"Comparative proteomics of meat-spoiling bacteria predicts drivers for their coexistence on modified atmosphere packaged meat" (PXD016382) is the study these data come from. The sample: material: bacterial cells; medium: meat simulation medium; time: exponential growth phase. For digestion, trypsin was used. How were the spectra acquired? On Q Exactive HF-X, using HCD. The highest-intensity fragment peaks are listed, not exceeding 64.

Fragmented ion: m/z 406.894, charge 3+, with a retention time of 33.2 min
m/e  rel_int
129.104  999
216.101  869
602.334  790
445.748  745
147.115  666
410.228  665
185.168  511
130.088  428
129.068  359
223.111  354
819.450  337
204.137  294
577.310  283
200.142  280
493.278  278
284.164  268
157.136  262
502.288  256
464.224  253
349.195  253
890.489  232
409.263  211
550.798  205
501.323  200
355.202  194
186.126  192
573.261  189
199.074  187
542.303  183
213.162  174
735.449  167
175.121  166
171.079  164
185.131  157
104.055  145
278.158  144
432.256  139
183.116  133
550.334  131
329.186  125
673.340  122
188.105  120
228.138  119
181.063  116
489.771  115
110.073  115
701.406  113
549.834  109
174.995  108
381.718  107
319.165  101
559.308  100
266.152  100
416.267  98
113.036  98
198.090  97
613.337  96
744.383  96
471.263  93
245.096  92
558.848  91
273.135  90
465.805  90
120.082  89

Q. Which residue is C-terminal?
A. That is lysine (K).

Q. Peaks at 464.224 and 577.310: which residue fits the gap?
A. That is a gap of 113.086, so it matches leucine or isoleucine (L/I) (residue mass 113.084).

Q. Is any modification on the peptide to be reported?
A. None to report.

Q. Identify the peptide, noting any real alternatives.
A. TNLAGGKIDAMK
Chance of being right: 99%
Could also be: none

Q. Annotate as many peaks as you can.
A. 104.055 = immonium M, 129.068 = internal-AG, 129.104 = y1-H2O, 130.088 = y1-NH3, 147.115 = y1, 157.136 = internal-LA-CO, 185.131 = internal-LA, 186.126 = internal-GK, 188.105 = a2, 198.090 = b2-H2O, 199.074 = b2-NH3, 200.142 = internal-NL-CO, 216.101 = b2, 228.138 = internal-NL, 278.158 = y2, 329.186 = b3, 349.195 = y3, 381.718 = y7 2+, 410.228 = y8 2+, 445.748 = y9 2+, 464.224 = y4, 471.263 = b10 2+, 502.288 = y10 2+, 550.798 = y11-NH3 2+, 559.308 = y11 2+, 577.310 = y5, 819.450 = y8, 890.489 = y9